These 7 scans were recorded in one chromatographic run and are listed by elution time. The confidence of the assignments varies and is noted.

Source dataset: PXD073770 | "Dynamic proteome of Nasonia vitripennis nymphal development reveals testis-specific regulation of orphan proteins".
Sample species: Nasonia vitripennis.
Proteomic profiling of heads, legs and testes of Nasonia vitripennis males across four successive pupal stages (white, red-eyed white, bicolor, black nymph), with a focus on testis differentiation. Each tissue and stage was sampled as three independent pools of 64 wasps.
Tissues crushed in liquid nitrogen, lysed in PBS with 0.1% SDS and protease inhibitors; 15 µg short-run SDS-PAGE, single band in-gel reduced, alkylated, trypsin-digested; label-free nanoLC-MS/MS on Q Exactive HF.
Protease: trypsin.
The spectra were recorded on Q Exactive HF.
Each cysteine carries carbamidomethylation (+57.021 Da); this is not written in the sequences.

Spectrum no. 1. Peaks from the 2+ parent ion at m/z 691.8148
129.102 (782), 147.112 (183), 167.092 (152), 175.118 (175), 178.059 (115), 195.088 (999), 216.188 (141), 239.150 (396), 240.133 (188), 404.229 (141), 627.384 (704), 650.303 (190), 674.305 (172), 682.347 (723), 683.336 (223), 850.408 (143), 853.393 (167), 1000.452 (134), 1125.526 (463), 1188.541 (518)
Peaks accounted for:
a2 167.09
y1 175.12
b2 195.09
y7 853.39
y8 1000.45
y10 1188.54
Rank 1: GHSTFYAYHGSR
P(correct): 90%
Protein: Poly [ADP-ribose] polymerase (A0A7M7T8N1); Stretches of unproven order: G1-H2, S3-T4, Y6-S11

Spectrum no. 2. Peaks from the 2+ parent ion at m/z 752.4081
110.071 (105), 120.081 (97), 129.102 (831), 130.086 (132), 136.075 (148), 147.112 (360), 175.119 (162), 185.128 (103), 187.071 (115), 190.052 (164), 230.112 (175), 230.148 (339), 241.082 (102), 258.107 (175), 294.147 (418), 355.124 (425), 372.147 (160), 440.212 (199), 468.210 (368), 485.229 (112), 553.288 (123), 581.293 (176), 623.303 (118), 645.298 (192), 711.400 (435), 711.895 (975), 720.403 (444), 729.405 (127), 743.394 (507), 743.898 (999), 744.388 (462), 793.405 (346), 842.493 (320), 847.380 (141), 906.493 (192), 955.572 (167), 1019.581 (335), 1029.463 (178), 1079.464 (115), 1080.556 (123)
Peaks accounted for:
y1-18 129.10
y1-17 130.09
y1 147.11
a2 230.11
y2-64 230.15
b2-17 241.08
b2 258.11
y2 294.15
b3-17 355.12
b3 372.15
b4-17 468.21
b4 485.23
b5-17 581.29
b6 711.40
prec-64^2 720.40
prec-18^2 743.39
prec-17^2 743.90
y6 793.41
y7-64 842.49
y7 906.49
y8-64 955.57
y8 1019.58
b9-17 1080.56
Rank 1: QENLLLKEEIM[+15.9949]K
P(correct): 99%
Protein: MSP domain-containing protein (100114006, A0A7M7G1Q1); Stretches of unproven order: Q1-E2, K7-I10

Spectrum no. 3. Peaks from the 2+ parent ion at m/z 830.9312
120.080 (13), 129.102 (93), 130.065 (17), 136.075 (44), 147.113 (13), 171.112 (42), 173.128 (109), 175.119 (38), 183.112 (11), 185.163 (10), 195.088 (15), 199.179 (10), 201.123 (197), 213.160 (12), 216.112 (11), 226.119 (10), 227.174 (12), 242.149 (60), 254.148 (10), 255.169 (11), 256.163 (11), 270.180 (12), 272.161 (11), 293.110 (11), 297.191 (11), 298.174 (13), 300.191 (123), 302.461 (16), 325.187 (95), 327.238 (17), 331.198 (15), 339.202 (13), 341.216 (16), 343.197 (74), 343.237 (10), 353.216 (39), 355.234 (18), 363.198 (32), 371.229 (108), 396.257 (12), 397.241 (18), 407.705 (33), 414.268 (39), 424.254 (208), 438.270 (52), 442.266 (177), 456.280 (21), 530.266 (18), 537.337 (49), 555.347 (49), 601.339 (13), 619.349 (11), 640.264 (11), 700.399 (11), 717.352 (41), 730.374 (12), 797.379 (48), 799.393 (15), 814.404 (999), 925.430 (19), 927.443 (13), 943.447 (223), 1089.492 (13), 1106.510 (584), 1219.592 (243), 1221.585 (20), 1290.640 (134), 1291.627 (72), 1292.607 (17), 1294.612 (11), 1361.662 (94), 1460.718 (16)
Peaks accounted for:
immonium Y 136.08
int(VA) 171.11
a2 173.13
y1 175.12
b2-18 183.11
b2 201.12
int(PQ) 226.12
int(VAA) 242.15
int(AAI) 256.16
int(VVA) 270.18
int(YE) 293.11
b3 300.19
int(VVAA) 341.22
b4-18 353.22
int(VAAI) 355.23
y3 363.20
b4 371.23
y7^2 407.71
a5 414.27
b5-18 424.25
b5 442.27
b6-18 537.34
b6 555.35
b7-18 700.40
y6 717.35
y7-17 797.38
y7 814.40
y8-18 925.43
y8 943.45
y9-17 1089.49
y9 1106.51
y10 1219.59
y11 1290.64
y12 1361.66
Rank 1: TVVAAIYEPPQESTR
P(correct): 99%
Stretches of unproven order: T1-V2, P10-E12, S13-T14

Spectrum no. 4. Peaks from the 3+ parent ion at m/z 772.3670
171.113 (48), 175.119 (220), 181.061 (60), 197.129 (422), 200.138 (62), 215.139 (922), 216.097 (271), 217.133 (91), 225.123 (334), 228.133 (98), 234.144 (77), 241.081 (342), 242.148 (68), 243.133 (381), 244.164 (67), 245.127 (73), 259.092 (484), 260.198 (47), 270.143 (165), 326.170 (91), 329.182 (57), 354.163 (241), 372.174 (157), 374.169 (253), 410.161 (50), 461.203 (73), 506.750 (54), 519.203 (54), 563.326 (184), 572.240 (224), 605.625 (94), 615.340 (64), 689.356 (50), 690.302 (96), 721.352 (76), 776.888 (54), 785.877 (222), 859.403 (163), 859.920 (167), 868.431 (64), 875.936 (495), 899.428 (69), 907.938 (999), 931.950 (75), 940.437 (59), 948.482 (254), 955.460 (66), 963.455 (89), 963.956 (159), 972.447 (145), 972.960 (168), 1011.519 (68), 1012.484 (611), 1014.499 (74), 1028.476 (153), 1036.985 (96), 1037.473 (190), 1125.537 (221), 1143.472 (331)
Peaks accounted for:
int(IG) 171.11
y1 175.12
a2 215.14
int(PF-28) 217.13
b2-18 225.12
int(EE-18) 241.08
int(QI) 242.15
b2 243.13
int(PF) 245.13
int(EE) 259.09
b3-18 354.16
b3 372.17
int(EPF) 374.17
int(PFES) 461.20
y9^2 506.75
y4 563.33
y13-64^2 689.36
int(PFESTQ) 690.30
y13^2 721.35
y14^2 785.88
y15^2 859.40
y7 868.43
y16-64^2 875.94
y16-17^2 899.43
y16^2 907.94
y9-64 948.48
y8 955.46
y17-18^2 963.46
y17-17^2 963.96
y17^2 972.45
y9 1012.48
y18-17^2 1028.48
y18^2 1036.99
Rank 1: EIEEPFESTQIGSSAM[+15.9949]PYKR
P(correct): 99%
Protein: Adenylosuccinate lyase (100124133, A0A7M7LMV5); Stretches of unproven order: E1-I2, S8-I11, S14-M16, P17-K19

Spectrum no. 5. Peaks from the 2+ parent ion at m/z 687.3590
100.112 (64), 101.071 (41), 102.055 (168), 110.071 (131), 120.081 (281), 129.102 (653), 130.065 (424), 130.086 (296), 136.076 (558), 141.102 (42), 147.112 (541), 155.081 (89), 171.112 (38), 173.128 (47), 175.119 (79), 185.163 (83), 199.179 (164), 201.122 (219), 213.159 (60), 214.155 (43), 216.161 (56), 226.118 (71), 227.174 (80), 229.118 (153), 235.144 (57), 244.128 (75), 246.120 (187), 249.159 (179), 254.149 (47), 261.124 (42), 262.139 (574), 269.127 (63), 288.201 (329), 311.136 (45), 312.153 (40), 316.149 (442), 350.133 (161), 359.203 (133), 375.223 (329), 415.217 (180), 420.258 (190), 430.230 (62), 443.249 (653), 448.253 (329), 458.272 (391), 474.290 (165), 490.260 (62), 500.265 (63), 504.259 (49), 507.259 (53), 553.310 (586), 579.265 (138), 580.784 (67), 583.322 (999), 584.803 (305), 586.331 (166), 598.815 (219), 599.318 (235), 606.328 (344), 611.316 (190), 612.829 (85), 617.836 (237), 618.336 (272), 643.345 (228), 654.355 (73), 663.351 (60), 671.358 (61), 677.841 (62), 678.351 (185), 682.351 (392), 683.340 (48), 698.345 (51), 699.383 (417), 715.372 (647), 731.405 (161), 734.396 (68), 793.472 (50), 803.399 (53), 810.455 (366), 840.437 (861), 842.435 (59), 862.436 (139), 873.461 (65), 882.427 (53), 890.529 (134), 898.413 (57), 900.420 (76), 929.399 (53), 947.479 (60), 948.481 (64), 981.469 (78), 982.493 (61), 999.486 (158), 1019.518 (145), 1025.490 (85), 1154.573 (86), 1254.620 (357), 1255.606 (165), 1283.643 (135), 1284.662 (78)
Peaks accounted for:
immonium Q 101.07
immonium E 102.06
immonium H 110.07
y1-18 129.10
y1-17 130.09
immonium Y 136.08
y1 147.11
y3 375.22
y4 504.26
b5 671.36
prec-18^2 678.35
y7 840.44
b8-18 981.47
b8 999.49
Rank 1: KEYLHAQEEVK
P(correct): 45%
Close rivals: something else, probability 55%

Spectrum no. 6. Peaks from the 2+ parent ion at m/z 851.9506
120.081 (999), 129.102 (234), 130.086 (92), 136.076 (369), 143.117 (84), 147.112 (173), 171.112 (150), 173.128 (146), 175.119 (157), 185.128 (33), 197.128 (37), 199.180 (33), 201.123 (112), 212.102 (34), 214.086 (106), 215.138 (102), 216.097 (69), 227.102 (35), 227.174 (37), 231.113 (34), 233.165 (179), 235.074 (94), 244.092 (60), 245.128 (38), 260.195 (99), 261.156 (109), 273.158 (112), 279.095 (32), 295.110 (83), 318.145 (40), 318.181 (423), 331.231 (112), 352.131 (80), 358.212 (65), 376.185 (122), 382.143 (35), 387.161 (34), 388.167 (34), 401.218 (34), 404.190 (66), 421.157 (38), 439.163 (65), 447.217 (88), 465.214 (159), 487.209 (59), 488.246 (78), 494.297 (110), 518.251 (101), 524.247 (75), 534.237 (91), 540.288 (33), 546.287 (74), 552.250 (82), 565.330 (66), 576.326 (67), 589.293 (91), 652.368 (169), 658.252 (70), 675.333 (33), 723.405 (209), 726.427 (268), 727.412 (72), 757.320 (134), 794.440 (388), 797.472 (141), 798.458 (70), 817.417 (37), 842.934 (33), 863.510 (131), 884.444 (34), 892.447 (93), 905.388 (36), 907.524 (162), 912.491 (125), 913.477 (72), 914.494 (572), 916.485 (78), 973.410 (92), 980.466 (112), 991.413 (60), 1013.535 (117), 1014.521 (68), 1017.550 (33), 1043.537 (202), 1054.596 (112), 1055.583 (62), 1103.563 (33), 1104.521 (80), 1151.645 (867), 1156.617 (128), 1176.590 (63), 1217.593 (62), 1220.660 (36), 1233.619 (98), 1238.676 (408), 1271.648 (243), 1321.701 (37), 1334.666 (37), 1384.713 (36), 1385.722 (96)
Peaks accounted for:
immonium F 120.08
y1-18 129.10
y1-17 130.09
immonium Y 136.08
a2 143.12
y1 147.11
b2 171.11
int(IA) 185.13
int(M[+15.9949]S) 235.07
int(PF) 245.13
y2 260.20
int(FM[+15.9949]) 295.11
b3 318.18
y3 331.23
int(GFM[+15.9949]) 352.13
int(PFI) 358.21
int(FM[+15.9949]S) 382.14
b4-64 401.22
int(GFM[+15.9949]S) 439.16
b4 465.21
b5-64 488.25
y4 494.30
b5-18 534.24
b5 552.25
y5 565.33
y11^2 576.33
y6 652.37
y7 723.41
y8 794.44
prec-18^2 842.93
y9 907.52
b9-64 916.49
y10 1054.60
y11 1151.65
y12-18 1220.66
y12 1238.68
y13 1385.72
Rank 1: LGFM[+15.9949]SPFIAASAYALK
P(correct): 99%
Protein: Dihydrolipoyllysine-residue succinyltransferase component of 2-oxoglutarate dehydrogenase complex, mitochondrial (100120735, A0A7M7G6E5); Stretches of unproven order: L1-G2
Likely also present: AVFIDLEPTVVDEVR (2+, m/z 851.45): y1 175.12, b5 546.29, y8 914.49, y9 1043.54, y10 1156.62, y11 1271.65

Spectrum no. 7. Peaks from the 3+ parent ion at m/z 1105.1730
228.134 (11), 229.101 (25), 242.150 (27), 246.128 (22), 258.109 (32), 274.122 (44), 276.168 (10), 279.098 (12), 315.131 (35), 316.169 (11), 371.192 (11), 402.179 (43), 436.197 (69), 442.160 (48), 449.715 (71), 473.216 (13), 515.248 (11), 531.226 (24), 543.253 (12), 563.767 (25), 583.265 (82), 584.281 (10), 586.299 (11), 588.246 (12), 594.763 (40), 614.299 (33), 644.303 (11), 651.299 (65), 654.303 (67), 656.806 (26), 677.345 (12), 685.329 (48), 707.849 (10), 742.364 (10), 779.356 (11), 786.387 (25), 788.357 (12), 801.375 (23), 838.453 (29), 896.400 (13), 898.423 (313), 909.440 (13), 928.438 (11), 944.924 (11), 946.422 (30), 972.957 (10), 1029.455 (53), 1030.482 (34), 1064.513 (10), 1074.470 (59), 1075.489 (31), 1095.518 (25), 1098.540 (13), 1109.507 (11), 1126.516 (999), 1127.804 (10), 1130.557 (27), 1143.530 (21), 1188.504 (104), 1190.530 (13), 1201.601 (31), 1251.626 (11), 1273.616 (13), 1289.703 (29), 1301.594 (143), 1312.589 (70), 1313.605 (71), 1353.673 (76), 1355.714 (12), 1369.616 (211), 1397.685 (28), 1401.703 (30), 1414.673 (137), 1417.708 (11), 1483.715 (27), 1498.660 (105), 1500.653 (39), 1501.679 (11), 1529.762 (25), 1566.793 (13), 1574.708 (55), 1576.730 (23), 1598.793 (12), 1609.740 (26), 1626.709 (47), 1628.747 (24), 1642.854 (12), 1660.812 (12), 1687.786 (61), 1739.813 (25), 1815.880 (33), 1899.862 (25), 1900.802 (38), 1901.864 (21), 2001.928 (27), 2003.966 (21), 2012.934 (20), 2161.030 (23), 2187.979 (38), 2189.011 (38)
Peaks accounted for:
int(NI) 228.13
int(PM) 229.10
int(LQ) 242.15
int(LC-28) 246.13
int(QE) 258.11
int(LC) 274.12
y2 276.17
int(QEG) 315.13
int(LQE) 371.19
int(CLQ) 402.18
y3 436.20
y7^2 449.72
int(CLQE) 531.23
b4 543.25
y9^2 563.77
y4 583.27
a5 586.30
b11^2 594.76
b5 614.30
b12^2 651.30
y5 654.30
y10^2 656.81
b6 685.33
b13^2 707.85
b14-17^2 779.36
b7 786.39
y6 801.38
y7 898.42
b8 946.42
b17^2 972.96
y8 1029.46
b10 1074.47
y9-17 1109.51
y9 1126.52
b11 1188.50
b12 1301.59
y10 1312.59
y11 1369.62
b13 1414.67
y12 1498.66
b14 1574.71
y13 1626.71
b15 1687.79
y14 1739.81
b16 1815.88
y15 1899.86
b18 2001.93
y16 2012.93
b19 2187.98
Rank 1: YIEHAATCGANILCLQEGWPMPFAFCTR
P(correct): 99%
Protein: Beta-ureidopropionase (100114526, A0A7M7G229); Stretches of unproven order: Y1-H4, G9-A10, T27-R28